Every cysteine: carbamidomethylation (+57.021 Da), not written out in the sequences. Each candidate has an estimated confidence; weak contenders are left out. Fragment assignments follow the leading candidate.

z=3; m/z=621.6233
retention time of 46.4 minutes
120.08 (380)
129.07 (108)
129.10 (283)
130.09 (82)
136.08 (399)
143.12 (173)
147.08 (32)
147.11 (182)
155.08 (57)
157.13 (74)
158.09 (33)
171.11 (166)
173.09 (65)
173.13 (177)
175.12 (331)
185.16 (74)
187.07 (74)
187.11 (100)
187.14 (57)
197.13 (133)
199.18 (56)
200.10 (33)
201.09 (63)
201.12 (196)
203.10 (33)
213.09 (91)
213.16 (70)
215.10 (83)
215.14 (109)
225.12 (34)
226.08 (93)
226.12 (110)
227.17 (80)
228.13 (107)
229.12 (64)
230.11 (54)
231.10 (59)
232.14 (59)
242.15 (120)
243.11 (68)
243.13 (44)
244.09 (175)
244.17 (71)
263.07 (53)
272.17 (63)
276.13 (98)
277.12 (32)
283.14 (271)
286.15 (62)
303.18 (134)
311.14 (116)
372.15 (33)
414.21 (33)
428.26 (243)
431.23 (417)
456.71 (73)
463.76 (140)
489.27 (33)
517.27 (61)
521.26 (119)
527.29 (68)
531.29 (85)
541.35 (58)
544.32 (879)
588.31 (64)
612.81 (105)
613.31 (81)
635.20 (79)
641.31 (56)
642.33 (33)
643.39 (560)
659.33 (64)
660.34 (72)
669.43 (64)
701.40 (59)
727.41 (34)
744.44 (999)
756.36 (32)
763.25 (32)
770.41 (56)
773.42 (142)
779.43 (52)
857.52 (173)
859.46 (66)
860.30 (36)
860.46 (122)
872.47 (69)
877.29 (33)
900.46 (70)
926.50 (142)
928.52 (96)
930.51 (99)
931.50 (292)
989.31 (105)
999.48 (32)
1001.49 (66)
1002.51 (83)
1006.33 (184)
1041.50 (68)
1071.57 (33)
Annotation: y6 at 744.44; y4 at 544.32; y5 at 643.39; y3 at 431.23; y1 at 175.12; b9 at 1006.33; y7 at 857.52; y2 at 303.18; b2 at 129.07; b9-NH3 at 989.31; b3-NH3 at 226.08; b3 at 243.11; y4-NH3 at 527.29; y2-NH3 at 286.15; y6-NH3 at 727.41; b8 at 877.29; y1-NH3 at 158.09; b4 at 372.15; y3-NH3 at 414.21; b7 at 763.25
Possible identities:
#1 GANEDM(+15.99)ENELTVLQQR	0.99
Modified residues: oxidation on M6 | Share of listed intensity explained: 36% | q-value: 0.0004 | Stretches of unproven order: G1-A2, D5-E7

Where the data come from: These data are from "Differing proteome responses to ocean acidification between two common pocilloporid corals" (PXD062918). The biological material was derived from Stylophora pistillata. The study asks how two pocilloporid corals, Stylophora pistillata and Pocillopora damicornis, adjust their proteomes to ocean acidification. Colonies were kept for about two months in seawater at control (~480 ppm), moderate (~940 ppm) or high (~2800 ppm) pCO2, and whole-body tissue was analysed by label-free quantitative proteomics with three or more replicates per species and treatment. Conditions of this sample: material: whole body tissue; treatment: seawater pCO2 ~480 ppm (control); time: 62 days; medium: seawater at 28 C; method: Q Exactive HF, label-free. Digestion protease: trypsin. Fragmentation type: HCD.